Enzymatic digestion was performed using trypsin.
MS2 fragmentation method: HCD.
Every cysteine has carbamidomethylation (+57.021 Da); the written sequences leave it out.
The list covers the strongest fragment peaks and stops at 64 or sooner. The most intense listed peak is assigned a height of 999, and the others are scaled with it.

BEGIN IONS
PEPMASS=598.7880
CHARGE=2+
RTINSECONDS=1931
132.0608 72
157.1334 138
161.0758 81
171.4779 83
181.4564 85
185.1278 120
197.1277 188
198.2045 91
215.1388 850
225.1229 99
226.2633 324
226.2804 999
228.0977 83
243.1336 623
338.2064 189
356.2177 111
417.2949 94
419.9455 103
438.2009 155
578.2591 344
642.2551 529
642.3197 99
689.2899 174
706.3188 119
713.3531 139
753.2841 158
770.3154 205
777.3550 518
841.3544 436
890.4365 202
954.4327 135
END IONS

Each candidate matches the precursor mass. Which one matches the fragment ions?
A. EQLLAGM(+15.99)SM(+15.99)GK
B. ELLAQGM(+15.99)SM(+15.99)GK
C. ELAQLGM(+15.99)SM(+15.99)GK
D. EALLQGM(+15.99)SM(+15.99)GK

Answer: B

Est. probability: 99%
Fragment annotation: 438.2009: y4, 642.2551: y6, 770.3154: y7, 841.3544: y8, 954.4327: y9, 243.1336: b2, 356.2177: b3, 578.2591: y6-CH4SO, 706.3188: y7-CH4SO, 753.2841: y7-NH3, 777.3550: y8-CH4SO, 890.4365: y9-CH4SO, 225.1229: b2-H2O, 338.2064: b3-H2O, 215.1388: a2, 157.1334: int LA-CO, 185.1278: int LA